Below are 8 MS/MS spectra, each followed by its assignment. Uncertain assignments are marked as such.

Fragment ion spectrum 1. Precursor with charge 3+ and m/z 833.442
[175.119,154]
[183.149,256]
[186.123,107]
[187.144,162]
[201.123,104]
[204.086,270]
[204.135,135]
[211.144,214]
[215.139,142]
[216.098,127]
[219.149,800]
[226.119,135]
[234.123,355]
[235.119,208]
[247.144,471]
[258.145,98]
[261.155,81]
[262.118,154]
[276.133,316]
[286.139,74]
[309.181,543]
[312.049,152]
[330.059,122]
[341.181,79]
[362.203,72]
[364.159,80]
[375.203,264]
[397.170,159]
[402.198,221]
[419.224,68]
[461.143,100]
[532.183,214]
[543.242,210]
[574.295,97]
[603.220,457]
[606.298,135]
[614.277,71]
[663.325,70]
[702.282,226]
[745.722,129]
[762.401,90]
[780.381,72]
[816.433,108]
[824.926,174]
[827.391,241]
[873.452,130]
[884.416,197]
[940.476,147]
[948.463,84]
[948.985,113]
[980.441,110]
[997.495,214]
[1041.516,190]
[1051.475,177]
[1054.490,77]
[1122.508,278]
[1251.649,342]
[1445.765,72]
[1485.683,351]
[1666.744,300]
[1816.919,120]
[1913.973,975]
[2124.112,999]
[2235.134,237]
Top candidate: VFQPLPH(cam)ENKPLTLSSYQTNK
Confidence: possible, 40%
Lower-ranked matches: VFQPLPHENK(cam)PLTLSSYQTNK - unlikely, 15%; VFQPLPHE(cam)NKPLTLSSYQTNK - unlikely, 10%; something unlisted - unlikely, 35%
Positional isomers that this scan does not fully resolve.
Peaks accounted for, assuming the first:
[175.119,154] [unassigned]
[183.149,256] [unassigned]
[186.123,107] [unassigned]
[187.144,162] [unassigned]
[201.123,104] [unassigned]
[204.086,270] [unassigned]
[204.135,135] [unassigned]
[211.144,214] [unassigned]
[215.139,142] [unassigned]
[216.098,127] [unassigned]
[219.149,800] [a2]
[226.119,135] [unassigned]
[234.123,355] [unassigned]
[235.119,208] [unassigned]
[247.144,471] [b2]
[258.145,98] [unassigned]
[261.155,81] [y2]
[262.118,154] [unassigned]
[276.133,316] [unassigned]
[286.139,74] [unassigned]
[309.181,543] [unassigned]
[312.049,152] [unassigned]
[330.059,122] [unassigned]
[341.181,79] [unassigned]
[362.203,72] [y3]
[364.159,80] [unassigned]
[375.203,264] [b3]
[397.170,159] [unassigned]
[402.198,221] [unassigned]
[419.224,68] [unassigned]
[461.143,100] [unassigned]
[532.183,214] [unassigned]
[543.242,210] [unassigned]
[574.295,97] [unassigned]
[603.220,457] [unassigned]
[606.298,135] [unassigned]
[614.277,71] [unassigned]
[663.325,70] [internal-PH(cam)ENK]
[702.282,226] [unassigned]
[745.722,129] [unassigned]
[762.401,90] [unassigned]
[780.381,72] [unassigned]
[816.433,108] [unassigned]
[824.926,174] [unassigned]
[827.391,241] [y7]
[873.452,130] [unassigned]
[884.416,197] [unassigned]
[940.476,147] [y8]
[948.463,84] [unassigned]
[948.985,113] [y16-NH3++]
[980.441,110] [unassigned]
[997.495,214] [unassigned]
[1041.516,190] [y9]
[1051.475,177] [unassigned]
[1054.490,77] [unassigned]
[1122.508,278] [unassigned]
[1251.649,342] [y11]
[1445.765,72] [unassigned]
[1485.683,351] [unassigned]
[1666.744,300] [unassigned]
[1816.919,120] [y15]
[1913.973,975] [y16]
[2124.112,999] [y18]
[2235.134,237] [y19-NH3]

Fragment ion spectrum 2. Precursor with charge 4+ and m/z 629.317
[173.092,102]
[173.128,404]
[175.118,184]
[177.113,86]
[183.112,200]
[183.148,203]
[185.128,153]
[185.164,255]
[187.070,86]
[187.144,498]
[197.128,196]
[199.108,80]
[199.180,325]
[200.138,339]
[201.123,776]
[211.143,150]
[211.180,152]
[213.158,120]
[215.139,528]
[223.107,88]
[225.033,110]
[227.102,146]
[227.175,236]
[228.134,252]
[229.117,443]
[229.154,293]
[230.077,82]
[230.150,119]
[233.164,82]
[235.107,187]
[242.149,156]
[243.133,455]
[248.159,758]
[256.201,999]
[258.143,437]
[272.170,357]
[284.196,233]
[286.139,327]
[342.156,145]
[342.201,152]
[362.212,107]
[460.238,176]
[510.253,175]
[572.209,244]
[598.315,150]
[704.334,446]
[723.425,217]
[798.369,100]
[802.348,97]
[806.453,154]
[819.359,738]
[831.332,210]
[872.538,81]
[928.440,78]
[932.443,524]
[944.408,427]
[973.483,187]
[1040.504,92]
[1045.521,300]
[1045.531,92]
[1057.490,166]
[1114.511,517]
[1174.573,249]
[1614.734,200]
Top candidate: (cam)-LLFGHSTEGDILELIDGHFDTK
Confidence: unlikely, 20%
Lower-ranked matches: LLFGH(cam)STEGDILELIDGHFDTK - unlikely, 10%; something unlisted - likely, 70%
Positional isomers that this scan does not fully resolve.
Peaks accounted for, assuming the first:
[173.092,102] [y3-H2O++]
[173.128,404] [unassigned]
[175.118,184] [unassigned]
[177.113,86] [unassigned]
[183.112,200] [unassigned]
[183.148,203] [unassigned]
[185.128,153] [unassigned]
[185.164,255] [unassigned]
[187.070,86] [unassigned]
[187.144,498] [unassigned]
[197.128,196] [unassigned]
[199.108,80] [unassigned]
[199.180,325] [unassigned]
[200.138,339] [unassigned]
[201.123,776] [unassigned]
[211.143,150] [unassigned]
[211.180,152] [unassigned]
[213.158,120] [unassigned]
[215.139,528] [unassigned]
[223.107,88] [unassigned]
[225.033,110] [unassigned]
[227.102,146] [unassigned]
[227.175,236] [unassigned]
[228.134,252] [unassigned]
[229.117,443] [unassigned]
[229.154,293] [unassigned]
[230.077,82] [unassigned]
[230.150,119] [y2-H2O]
[233.164,82] [unassigned]
[235.107,187] [unassigned]
[242.149,156] [unassigned]
[243.133,455] [unassigned]
[248.159,758] [y2]
[256.201,999] [a2]
[258.143,437] [unassigned]
[272.170,357] [unassigned]
[284.196,233] [b2]
[286.139,327] [internal-GDI]
[342.156,145] [internal-FGH]
[342.201,152] [internal-DIL]
[362.212,107] [unassigned]
[460.238,176] [unassigned]
[510.253,175] [y4]
[572.209,244] [unassigned]
[598.315,150] [unassigned]
[704.334,446] [y6]
[723.425,217] [unassigned]
[798.369,100] [unassigned]
[802.348,97] [unassigned]
[806.453,154] [unassigned]
[819.359,738] [y7]
[831.332,210] [unassigned]
[872.538,81] [unassigned]
[928.440,78] [unassigned]
[932.443,524] [y8]
[944.408,427] [unassigned]
[973.483,187] [unassigned]
[1040.504,92] [unassigned]
[1045.521,300] [unassigned]
[1045.531,92] [y9]
[1057.490,166] [unassigned]
[1114.511,517] [b10]
[1174.573,249] [y10]
[1614.734,200] [unassigned]

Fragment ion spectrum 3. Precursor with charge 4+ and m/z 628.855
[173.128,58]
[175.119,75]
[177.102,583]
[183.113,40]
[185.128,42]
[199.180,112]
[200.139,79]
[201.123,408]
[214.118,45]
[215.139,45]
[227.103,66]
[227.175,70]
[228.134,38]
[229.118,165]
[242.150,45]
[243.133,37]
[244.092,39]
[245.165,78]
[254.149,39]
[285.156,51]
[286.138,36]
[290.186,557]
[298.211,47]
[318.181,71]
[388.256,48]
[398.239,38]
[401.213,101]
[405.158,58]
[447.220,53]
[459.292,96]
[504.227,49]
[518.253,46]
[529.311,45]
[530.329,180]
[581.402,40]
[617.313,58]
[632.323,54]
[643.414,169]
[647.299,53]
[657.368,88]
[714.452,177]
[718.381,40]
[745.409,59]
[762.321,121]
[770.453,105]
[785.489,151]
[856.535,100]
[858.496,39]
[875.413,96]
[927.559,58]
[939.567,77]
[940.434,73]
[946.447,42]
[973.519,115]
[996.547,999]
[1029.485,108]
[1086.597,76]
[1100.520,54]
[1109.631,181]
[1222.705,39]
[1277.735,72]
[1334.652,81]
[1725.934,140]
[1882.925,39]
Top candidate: (cam)-FLEVIKPFC(cam)VILPEIQKPER
Confidence: likely, 70%
Lower-ranked matches: something unlisted - unlikely, 30%
Peaks accounted for:
[173.128,58] [unassigned]
[175.119,75] [y1]
[177.102,583] [a1]
[183.113,40] [unassigned]
[185.128,42] [unassigned]
[199.180,112] [internal-IL-CO]
[200.139,79] [unassigned]
[201.123,408] [internal-EV-CO]
[214.118,45] [unassigned]
[215.139,45] [internal-LE-CO]
[227.103,66] [internal-PE]
[227.175,70] [internal-IL]
[228.134,38] [unassigned]
[229.118,165] [internal-EV]
[242.150,45] [internal-IQ]
[243.133,37] [internal-LE]
[244.092,39] [unassigned]
[245.165,78] [unassigned]
[254.149,39] [unassigned]
[285.156,51] [unassigned]
[286.138,36] [unassigned]
[290.186,557] [a2]
[298.211,47] [unassigned]
[318.181,71] [b2]
[388.256,48] [unassigned]
[398.239,38] [unassigned]
[401.213,101] [y3]
[405.158,58] [internal-PFC(cam)]
[447.220,53] [b3]
[459.292,96] [unassigned]
[504.227,49] [internal-PFC(cam)V]
[518.253,46] [unassigned]
[529.311,45] [y4]
[530.329,180] [unassigned]
[581.402,40] [unassigned]
[617.313,58] [internal-PFC(cam)VI]
[632.323,54] [unassigned]
[643.414,169] [unassigned]
[647.299,53] [unassigned]
[657.368,88] [y5]
[714.452,177] [unassigned]
[718.381,40] [unassigned]
[745.409,59] [unassigned]
[762.321,121] [unassigned]
[770.453,105] [y6]
[785.489,151] [unassigned]
[856.535,100] [unassigned]
[858.496,39] [unassigned]
[875.413,96] [unassigned]
[927.559,58] [unassigned]
[939.567,77] [unassigned]
[940.434,73] [unassigned]
[946.447,42] [unassigned]
[973.519,115] [unassigned]
[996.547,999] [y8]
[1029.485,108] [unassigned]
[1086.597,76] [unassigned]
[1100.520,54] [unassigned]
[1109.631,181] [y9]
[1222.705,39] [y10]
[1277.735,72] [unassigned]
[1334.652,81] [unassigned]
[1725.934,140] [y14]
[1882.925,39] [unassigned]

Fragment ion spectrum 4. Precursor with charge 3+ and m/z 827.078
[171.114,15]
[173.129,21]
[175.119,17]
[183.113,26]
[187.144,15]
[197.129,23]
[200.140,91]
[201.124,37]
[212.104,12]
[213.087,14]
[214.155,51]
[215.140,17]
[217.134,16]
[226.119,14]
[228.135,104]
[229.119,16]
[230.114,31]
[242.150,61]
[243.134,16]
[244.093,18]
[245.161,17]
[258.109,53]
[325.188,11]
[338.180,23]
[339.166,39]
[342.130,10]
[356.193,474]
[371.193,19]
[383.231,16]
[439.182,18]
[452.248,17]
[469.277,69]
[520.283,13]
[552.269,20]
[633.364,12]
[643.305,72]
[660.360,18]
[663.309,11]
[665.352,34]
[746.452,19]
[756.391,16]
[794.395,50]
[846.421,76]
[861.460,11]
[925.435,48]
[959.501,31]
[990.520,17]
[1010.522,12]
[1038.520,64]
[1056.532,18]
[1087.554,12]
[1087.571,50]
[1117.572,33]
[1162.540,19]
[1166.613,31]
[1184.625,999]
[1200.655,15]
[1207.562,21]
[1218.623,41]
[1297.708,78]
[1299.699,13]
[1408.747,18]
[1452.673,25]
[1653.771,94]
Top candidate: (cam)-AEISNAIDQYVTGTIGEGEDLVK
Confidence: unlikely, 35%
Lower-ranked matches: something unlisted - likely, 65%
Peaks accounted for:
[171.114,15] [unassigned]
[173.129,21] [unassigned]
[175.119,17] [unassigned]
[183.113,26] [unassigned]
[187.144,15] [unassigned]
[197.129,23] [unassigned]
[200.140,91] [unassigned]
[201.124,37] [unassigned]
[212.104,12] [unassigned]
[213.087,14] [unassigned]
[214.155,51] [unassigned]
[215.140,17] [unassigned]
[217.134,16] [unassigned]
[226.119,14] [unassigned]
[228.135,104] [unassigned]
[229.119,16] [unassigned]
[230.114,31] [a2]
[242.150,61] [unassigned]
[243.134,16] [unassigned]
[244.093,18] [unassigned]
[245.161,17] [unassigned]
[258.109,53] [b2]
[325.188,11] [unassigned]
[338.180,23] [unassigned]
[339.166,39] [unassigned]
[342.130,10] [unassigned]
[356.193,474] [unassigned]
[371.193,19] [b3]
[383.231,16] [unassigned]
[439.182,18] [unassigned]
[452.248,17] [unassigned]
[469.277,69] [unassigned]
[520.283,13] [unassigned]
[552.269,20] [unassigned]
[633.364,12] [unassigned]
[643.305,72] [b6]
[660.360,18] [y6]
[663.309,11] [unassigned]
[665.352,34] [unassigned]
[746.452,19] [unassigned]
[756.391,16] [b7]
[794.395,50] [unassigned]
[846.421,76] [y8]
[861.460,11] [unassigned]
[925.435,48] [unassigned]
[959.501,31] [y9]
[990.520,17] [unassigned]
[1010.522,12] [unassigned]
[1038.520,64] [unassigned]
[1056.532,18] [unassigned]
[1087.554,12] [unassigned]
[1087.571,50] [unassigned]
[1117.572,33] [y11]
[1162.540,19] [b10]
[1166.613,31] [unassigned]
[1184.625,999] [unassigned]
[1200.655,15] [unassigned]
[1207.562,21] [unassigned]
[1218.623,41] [y12]
[1297.708,78] [unassigned]
[1299.699,13] [unassigned]
[1408.747,18] [unassigned]
[1452.673,25] [unassigned]
[1653.771,94] [unassigned]

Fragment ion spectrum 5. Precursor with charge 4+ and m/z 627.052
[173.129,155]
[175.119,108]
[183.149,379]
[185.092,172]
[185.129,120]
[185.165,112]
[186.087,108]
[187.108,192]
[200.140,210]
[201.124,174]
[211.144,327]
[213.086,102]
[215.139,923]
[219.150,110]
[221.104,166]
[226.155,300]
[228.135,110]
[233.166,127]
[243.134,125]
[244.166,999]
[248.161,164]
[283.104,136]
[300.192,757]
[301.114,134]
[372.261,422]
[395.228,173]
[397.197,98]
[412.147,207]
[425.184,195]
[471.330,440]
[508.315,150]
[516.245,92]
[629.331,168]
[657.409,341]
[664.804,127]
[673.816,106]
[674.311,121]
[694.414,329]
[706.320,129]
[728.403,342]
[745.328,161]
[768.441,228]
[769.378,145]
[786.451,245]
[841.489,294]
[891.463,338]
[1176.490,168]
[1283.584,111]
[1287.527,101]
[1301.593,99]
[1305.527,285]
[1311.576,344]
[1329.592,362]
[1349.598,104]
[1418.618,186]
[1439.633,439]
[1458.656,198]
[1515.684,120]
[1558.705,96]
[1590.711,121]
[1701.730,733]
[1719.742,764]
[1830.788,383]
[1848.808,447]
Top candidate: ETAIELGYLTAEQFDEWVKPK with a calcium ion in place of two protons (+37.947 Da) (unlocalised)
Confidence: possible, 40%
Lower-ranked matches: something unlisted - possible, 60%
Peaks accounted for:
[173.129,155] [unassigned]
[175.119,108] [unassigned]
[183.149,379] [unassigned]
[185.092,172] [unassigned]
[185.129,120] [unassigned]
[185.165,112] [unassigned]
[186.087,108] [unassigned]
[187.108,192] [unassigned]
[200.140,210] [unassigned]
[201.124,174] [unassigned]
[211.144,327] [unassigned]
[213.086,102] [b2-H2O]
[215.139,923] [unassigned]
[219.150,110] [unassigned]
[221.104,166] [unassigned]
[226.155,300] [y2-H2O]
[228.135,110] [unassigned]
[233.166,127] [unassigned]
[243.134,125] [unassigned]
[244.166,999] [y2]
[248.161,164] [unassigned]
[283.104,136] [unassigned]
[300.192,757] [unassigned]
[301.114,134] [unassigned]
[372.261,422] [y3]
[395.228,173] [unassigned]
[397.197,98] [unassigned]
[412.147,207] [unassigned]
[425.184,195] [unassigned]
[471.330,440] [y4]
[508.315,150] [unassigned]
[516.245,92] [unassigned]
[629.331,168] [unassigned]
[657.409,341] [y5]
[664.804,127] [unassigned]
[673.816,106] [unassigned]
[674.311,121] [unassigned]
[694.414,329] [unassigned]
[706.320,129] [unassigned]
[728.403,342] [unassigned]
[745.328,161] [unassigned]
[768.441,228] [y6-H2O]
[769.378,145] [unassigned]
[786.451,245] [y6]
[841.489,294] [unassigned]
[891.463,338] [unassigned]
[1176.490,168] [unassigned]
[1283.584,111] [unassigned]
[1287.527,101] [unassigned]
[1301.593,99] [a12]
[1305.527,285] [unassigned]
[1311.576,344] [b12-H2O]
[1329.592,362] [b12]
[1349.598,104] [unassigned]
[1418.618,186] [unassigned]
[1439.633,439] [b13-H2O]
[1458.656,198] [unassigned]
[1515.684,120] [y12]
[1558.705,96] [unassigned]
[1590.711,121] [unassigned]
[1701.730,733] [b15-H2O]
[1719.742,764] [b15]
[1830.788,383] [b16-H2O]
[1848.808,447] [unassigned]

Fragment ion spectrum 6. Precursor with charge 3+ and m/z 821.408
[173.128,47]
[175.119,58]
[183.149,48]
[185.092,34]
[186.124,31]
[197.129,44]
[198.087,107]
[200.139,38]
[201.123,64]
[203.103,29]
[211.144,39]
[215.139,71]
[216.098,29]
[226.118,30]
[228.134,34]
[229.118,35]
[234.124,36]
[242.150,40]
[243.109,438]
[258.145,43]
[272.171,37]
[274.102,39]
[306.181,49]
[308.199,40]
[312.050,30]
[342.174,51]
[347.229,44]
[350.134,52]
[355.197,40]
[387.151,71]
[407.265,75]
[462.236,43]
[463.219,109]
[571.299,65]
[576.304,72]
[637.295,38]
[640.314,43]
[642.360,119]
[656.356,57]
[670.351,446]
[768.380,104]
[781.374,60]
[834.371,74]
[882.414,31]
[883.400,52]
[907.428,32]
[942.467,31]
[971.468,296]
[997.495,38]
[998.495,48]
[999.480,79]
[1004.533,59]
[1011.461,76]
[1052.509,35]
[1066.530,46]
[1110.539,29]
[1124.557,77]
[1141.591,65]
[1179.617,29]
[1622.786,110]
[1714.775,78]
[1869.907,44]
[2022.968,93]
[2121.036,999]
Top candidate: (cam)-GQVPPLVTTEC(cam)VIQDQGHSSPR
Confidence: likely, 70%
Lower-ranked matches: something unlisted - unlikely, 30%
Peaks accounted for:
[173.128,47] [unassigned]
[175.119,58] [y1]
[183.149,48] [unassigned]
[185.092,34] [unassigned]
[186.124,31] [unassigned]
[197.129,44] [unassigned]
[198.087,107] [unassigned]
[200.139,38] [unassigned]
[201.123,64] [unassigned]
[203.103,29] [unassigned]
[211.144,39] [unassigned]
[215.139,71] [unassigned]
[216.098,29] [unassigned]
[226.118,30] [unassigned]
[228.134,34] [unassigned]
[229.118,35] [unassigned]
[234.124,36] [unassigned]
[242.150,40] [unassigned]
[243.109,438] [b2]
[258.145,43] [unassigned]
[272.171,37] [y2]
[274.102,39] [unassigned]
[306.181,49] [unassigned]
[308.199,40] [internal-PPL]
[312.050,30] [unassigned]
[342.174,51] [b3]
[347.229,44] [unassigned]
[350.134,52] [unassigned]
[355.197,40] [unassigned]
[387.151,71] [unassigned]
[407.265,75] [internal-VPPL]
[462.236,43] [unassigned]
[463.219,109] [unassigned]
[571.299,65] [unassigned]
[576.304,72] [unassigned]
[637.295,38] [unassigned]
[640.314,43] [y6]
[642.360,119] [unassigned]
[656.356,57] [unassigned]
[670.351,446] [unassigned]
[768.380,104] [y7]
[781.374,60] [unassigned]
[834.371,74] [unassigned]
[882.414,31] [unassigned]
[883.400,52] [y8]
[907.428,32] [y16++]
[942.467,31] [unassigned]
[971.468,296] [unassigned]
[997.495,38] [unassigned]
[998.495,48] [unassigned]
[999.480,79] [unassigned]
[1004.533,59] [unassigned]
[1011.461,76] [y9]
[1052.509,35] [b19++]
[1066.530,46] [unassigned]
[1110.539,29] [unassigned]
[1124.557,77] [unassigned]
[1141.591,65] [unassigned]
[1179.617,29] [unassigned]
[1622.786,110] [unassigned]
[1714.775,78] [y15]
[1869.907,44] [unassigned]
[2022.968,93] [unassigned]
[2121.036,999] [y19]

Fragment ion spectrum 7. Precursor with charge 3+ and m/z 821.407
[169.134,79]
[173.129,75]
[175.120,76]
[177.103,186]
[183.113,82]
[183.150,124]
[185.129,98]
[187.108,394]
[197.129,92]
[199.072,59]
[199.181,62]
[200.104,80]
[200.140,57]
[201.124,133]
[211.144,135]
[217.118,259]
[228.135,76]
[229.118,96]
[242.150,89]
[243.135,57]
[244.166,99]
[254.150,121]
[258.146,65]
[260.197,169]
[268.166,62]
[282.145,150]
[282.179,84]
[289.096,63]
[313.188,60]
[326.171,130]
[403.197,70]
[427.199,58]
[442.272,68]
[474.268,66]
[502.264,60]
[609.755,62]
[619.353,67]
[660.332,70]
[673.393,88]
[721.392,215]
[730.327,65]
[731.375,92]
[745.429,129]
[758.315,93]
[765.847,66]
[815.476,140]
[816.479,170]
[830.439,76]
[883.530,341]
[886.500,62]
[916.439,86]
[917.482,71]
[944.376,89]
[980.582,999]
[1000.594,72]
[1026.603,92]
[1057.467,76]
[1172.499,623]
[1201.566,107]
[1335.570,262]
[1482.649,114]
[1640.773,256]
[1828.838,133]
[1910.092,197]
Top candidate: (cam)-FSEAEHWLDYFPPLAVQDLK
Confidence: unlikely, 15%
Lower-ranked matches: FSEAEH(cam)WLDYFPPLAVQDLK - unlikely, 15%; something unlisted - likely, 70%
Positional isomers that this scan does not fully resolve.
Peaks accounted for, assuming the first:
[169.134,79] [unassigned]
[173.129,75] [unassigned]
[175.120,76] [unassigned]
[177.103,186] [a1]
[183.113,82] [unassigned]
[183.150,124] [unassigned]
[185.129,98] [unassigned]
[187.108,394] [unassigned]
[197.129,92] [unassigned]
[199.072,59] [unassigned]
[199.181,62] [unassigned]
[200.104,80] [unassigned]
[200.140,57] [unassigned]
[201.124,133] [unassigned]
[211.144,135] [unassigned]
[217.118,259] [unassigned]
[228.135,76] [unassigned]
[229.118,96] [unassigned]
[242.150,89] [unassigned]
[243.135,57] [y4-H2O++]
[244.166,99] [unassigned]
[254.150,121] [unassigned]
[258.146,65] [unassigned]
[260.197,169] [y2]
[268.166,62] [unassigned]
[282.145,150] [unassigned]
[282.179,84] [unassigned]
[289.096,63] [unassigned]
[313.188,60] [unassigned]
[326.171,130] [unassigned]
[403.197,70] [unassigned]
[427.199,58] [unassigned]
[442.272,68] [y8++]
[474.268,66] [unassigned]
[502.264,60] [unassigned]
[609.755,62] [unassigned]
[619.353,67] [unassigned]
[660.332,70] [unassigned]
[673.393,88] [y6]
[721.392,215] [unassigned]
[730.327,65] [unassigned]
[731.375,92] [unassigned]
[745.429,129] [unassigned]
[758.315,93] [b6]
[765.847,66] [unassigned]
[815.476,140] [unassigned]
[816.479,170] [unassigned]
[830.439,76] [unassigned]
[883.530,341] [y8]
[886.500,62] [unassigned]
[916.439,86] [unassigned]
[917.482,71] [unassigned]
[944.376,89] [b7]
[980.582,999] [y9]
[1000.594,72] [unassigned]
[1026.603,92] [unassigned]
[1057.467,76] [b8]
[1172.499,623] [b9]
[1201.566,107] [unassigned]
[1335.570,262] [b10]
[1482.649,114] [b11]
[1640.773,256] [unassigned]
[1828.838,133] [unassigned]
[1910.092,197] [unassigned]

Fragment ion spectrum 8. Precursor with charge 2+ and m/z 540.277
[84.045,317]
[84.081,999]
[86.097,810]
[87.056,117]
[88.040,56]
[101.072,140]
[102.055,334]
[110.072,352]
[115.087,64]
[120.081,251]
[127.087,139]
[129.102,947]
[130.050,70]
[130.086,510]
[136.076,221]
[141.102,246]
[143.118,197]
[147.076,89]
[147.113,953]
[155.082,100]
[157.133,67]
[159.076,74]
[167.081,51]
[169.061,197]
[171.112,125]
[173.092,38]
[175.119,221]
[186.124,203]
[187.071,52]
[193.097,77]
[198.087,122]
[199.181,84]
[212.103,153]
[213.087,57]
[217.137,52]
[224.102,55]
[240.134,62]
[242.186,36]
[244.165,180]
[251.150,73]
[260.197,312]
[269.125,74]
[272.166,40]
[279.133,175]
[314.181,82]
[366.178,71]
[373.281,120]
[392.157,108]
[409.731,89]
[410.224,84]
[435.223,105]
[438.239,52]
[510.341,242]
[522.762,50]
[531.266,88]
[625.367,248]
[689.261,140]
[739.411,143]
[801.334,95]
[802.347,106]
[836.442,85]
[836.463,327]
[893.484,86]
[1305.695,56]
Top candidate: EGGPNN(deam)HLLK
Confidence: confident, 98%
Lower-ranked matches: nothing close
Modified residues: deamidation on N6
Formula: C46H74N14O16
Share of listed intensity explained: 68%
Cleavages seen: 8 of 9
Source protein: Carboxypeptidase E (Cpe, Q00493)
Peaks accounted for:
[84.045,317] [imm(E-H2O)]
[84.081,999] [imm(K-NH3)]
[86.097,810] [imm(L/I)]
[87.056,117] [imm(N)]
[88.040,56] [unassigned]
[101.072,140] [unassigned]
[102.055,334] [a1]
[110.072,352] [imm(H)]
[115.087,64] [unassigned]
[120.081,251] [unassigned]
[127.087,139] [internal-GP-CO]
[129.102,947] [y1-H2O]
[130.050,70] [unassigned]
[130.086,510] [y1-NH3]
[136.076,221] [unassigned]
[141.102,246] [unassigned]
[143.118,197] [unassigned]
[147.076,89] [unassigned]
[147.113,953] [y1]
[155.082,100] [internal-GP]
[157.133,67] [unassigned]
[159.076,74] [a2]
[167.081,51] [unassigned]
[169.061,197] [b2-H2O]
[171.112,125] [unassigned]
[173.092,38] [unassigned]
[175.119,221] [unassigned]
[186.124,203] [unassigned]
[187.071,52] [b2]
[193.097,77] [unassigned]
[198.087,122] [unassigned]
[199.181,84] [unassigned]
[212.103,153] [internal-PN]
[213.087,57] [unassigned]
[217.137,52] [unassigned]
[224.102,55] [unassigned]
[240.134,62] [unassigned]
[242.186,36] [y2-H2O]
[244.165,180] [unassigned]
[251.150,73] [internal-HL]
[260.197,312] [y2]
[269.125,74] [internal-GPN]
[272.166,40] [unassigned]
[279.133,175] [unassigned]
[314.181,82] [unassigned]
[366.178,71] [internal-N(deam)HL]
[373.281,120] [y3]
[392.157,108] [unassigned]
[409.731,89] [unassigned]
[410.224,84] [y7-NH3++]
[435.223,105] [unassigned]
[438.239,52] [unassigned]
[510.341,242] [y4]
[522.762,50] [unassigned]
[531.266,88] [unassigned]
[625.367,248] [y5]
[689.261,140] [b7-H2O]
[739.411,143] [y6]
[801.334,95] [unassigned]
[802.347,106] [b8-H2O]
[836.442,85] [unassigned]
[836.463,327] [y7]
[893.484,86] [y8]
[1305.695,56] [unassigned]

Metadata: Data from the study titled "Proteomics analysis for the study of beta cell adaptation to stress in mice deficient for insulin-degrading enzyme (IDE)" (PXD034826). The specimen is from Mus musculus. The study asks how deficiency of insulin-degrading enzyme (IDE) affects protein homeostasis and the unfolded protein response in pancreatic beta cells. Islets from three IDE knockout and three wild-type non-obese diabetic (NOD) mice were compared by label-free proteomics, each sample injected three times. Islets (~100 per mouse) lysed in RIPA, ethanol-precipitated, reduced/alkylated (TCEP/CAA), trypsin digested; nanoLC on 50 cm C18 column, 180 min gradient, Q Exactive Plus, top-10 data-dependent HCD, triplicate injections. Enzyme used for proteolysis: trypsin. The peak lists were processed by MaxQuant, which moves fragments of known charge to their 1+ m/z.